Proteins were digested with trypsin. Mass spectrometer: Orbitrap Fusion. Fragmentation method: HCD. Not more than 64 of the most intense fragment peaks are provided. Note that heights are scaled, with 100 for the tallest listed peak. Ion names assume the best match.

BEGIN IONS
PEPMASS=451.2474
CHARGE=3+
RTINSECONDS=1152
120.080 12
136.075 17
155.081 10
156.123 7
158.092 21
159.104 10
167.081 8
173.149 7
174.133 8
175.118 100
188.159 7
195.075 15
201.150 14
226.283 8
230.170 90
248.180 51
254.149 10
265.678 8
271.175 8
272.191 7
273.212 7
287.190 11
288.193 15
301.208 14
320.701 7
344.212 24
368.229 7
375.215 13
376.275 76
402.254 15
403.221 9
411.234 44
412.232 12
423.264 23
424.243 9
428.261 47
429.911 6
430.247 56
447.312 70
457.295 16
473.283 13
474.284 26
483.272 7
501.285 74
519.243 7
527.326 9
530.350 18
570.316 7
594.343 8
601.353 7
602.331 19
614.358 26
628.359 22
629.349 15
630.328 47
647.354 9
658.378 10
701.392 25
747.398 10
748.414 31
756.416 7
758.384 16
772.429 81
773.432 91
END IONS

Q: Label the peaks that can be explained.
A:
y1: 376.275
y2: 447.312
y3: 594.343
b1: 301.208
b2: 430.247
b3: 501.285
b4: 630.328
b5: 758.384
y3-CH4SO: 530.350
b3-H2O: 483.272
a1: 273.212
a2: 402.254
a4: 602.331
precursor-CH4SO^3+: 429.911
whole tag: 230.170

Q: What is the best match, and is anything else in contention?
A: [+229.1629]-AEAEQM[+15.9949]AK[+229.1629]
Probability correct: 0.99

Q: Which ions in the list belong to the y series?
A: y1, y2 and y3.

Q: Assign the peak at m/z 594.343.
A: The peak at m/z 594.343 belongs to y3, i.e. the last 3 residues (MAK), charge 1+.

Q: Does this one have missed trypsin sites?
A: Count: 0.

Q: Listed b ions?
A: b1, b2, b3, b4 and b5.